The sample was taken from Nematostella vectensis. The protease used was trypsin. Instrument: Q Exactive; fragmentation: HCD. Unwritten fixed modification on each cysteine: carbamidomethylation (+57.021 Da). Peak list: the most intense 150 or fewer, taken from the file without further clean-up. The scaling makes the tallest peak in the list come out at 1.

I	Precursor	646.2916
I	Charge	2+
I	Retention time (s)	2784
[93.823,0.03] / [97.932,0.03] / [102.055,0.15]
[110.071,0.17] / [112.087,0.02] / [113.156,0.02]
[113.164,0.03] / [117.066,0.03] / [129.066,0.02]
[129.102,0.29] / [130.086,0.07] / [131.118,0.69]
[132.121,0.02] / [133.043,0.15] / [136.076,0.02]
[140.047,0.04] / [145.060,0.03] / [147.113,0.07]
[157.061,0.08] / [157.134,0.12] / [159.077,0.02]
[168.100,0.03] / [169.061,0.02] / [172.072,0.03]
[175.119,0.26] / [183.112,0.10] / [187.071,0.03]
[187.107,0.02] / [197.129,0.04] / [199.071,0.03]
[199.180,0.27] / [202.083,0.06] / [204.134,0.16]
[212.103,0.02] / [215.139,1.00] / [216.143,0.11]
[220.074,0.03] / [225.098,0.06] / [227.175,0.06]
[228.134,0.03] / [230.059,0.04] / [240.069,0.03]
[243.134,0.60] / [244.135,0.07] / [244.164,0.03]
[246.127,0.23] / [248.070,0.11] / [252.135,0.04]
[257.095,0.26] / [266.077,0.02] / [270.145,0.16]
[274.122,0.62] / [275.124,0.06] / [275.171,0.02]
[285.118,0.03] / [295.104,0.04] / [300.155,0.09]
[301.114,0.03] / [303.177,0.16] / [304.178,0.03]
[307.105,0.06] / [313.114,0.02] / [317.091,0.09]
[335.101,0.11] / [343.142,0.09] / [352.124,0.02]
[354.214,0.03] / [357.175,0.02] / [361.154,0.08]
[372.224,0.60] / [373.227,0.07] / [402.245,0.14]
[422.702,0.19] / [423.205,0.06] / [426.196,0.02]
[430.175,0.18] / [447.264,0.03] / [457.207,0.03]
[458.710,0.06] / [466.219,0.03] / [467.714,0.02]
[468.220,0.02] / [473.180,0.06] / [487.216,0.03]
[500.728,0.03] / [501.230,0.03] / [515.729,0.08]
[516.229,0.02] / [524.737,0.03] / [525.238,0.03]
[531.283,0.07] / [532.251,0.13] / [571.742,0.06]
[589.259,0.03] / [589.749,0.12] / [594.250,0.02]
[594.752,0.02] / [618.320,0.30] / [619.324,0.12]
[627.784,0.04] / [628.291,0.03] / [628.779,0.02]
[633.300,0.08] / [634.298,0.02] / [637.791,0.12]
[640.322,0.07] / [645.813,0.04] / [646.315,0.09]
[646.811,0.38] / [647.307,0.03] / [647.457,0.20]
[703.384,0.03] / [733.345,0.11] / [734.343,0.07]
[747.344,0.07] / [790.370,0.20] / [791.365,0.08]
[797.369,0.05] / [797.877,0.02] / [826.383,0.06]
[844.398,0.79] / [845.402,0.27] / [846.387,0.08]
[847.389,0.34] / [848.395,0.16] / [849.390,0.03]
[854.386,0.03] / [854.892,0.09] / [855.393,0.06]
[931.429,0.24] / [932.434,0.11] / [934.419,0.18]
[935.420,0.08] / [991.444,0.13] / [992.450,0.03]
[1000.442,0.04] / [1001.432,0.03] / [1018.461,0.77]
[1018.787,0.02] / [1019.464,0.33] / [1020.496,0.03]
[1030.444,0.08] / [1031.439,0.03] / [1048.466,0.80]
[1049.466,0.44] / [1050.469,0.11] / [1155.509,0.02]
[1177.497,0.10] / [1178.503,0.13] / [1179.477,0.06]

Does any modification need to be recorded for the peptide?
No, nothing to report.

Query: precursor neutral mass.
1290.569 Da [(m/z − 1.00728) × 2].

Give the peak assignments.
147.113 y1 +K | 204.134 y2 +G | 275.171 y3 +A | 372.224 y4 +P | 532.251 y5 +C | 633.300 y6 +T | 747.344 y7 +N | 844.398 y8 +P | 422.702 y8++ | 931.429 y9 +S | 466.219 y9++ | 1018.461 y10 +S | 589.749 y11++ +C | 274.122 b2 +IC | 361.154 b3 +S | 129.102 y1-H2O | 130.086 y1-NH3 | 187.107 y2-NH3 | 354.214 y4-H2O | 826.383 y8-H2O | 1000.442 y10-H2O | 1001.432 y10-NH3 | 500.728 y10-H2O++ | 343.142 b3-H2O | 430.175 b4-H2O | 246.127 a2 | 317.091 int CSS-H2O | 335.101 int CSS | 473.180 int PNTC | 133.043 immonium C(cam) | 275.124 b2 isotope | 373.227 y4 isotope | 423.205 y8++ isotope | 501.230 y10-H2O++ isotope | 634.298 y6 isotope | 845.402 y8 isotope | 932.434 y9 isotope | 1019.464 y10 isotope

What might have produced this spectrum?
ICSSPNTCPAGK
ID confidence: very strong, 99%

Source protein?
EGF-like domain-containing protein (NEMVEDRAFT_v1g182469, A7RVN4), residues 76 to 87.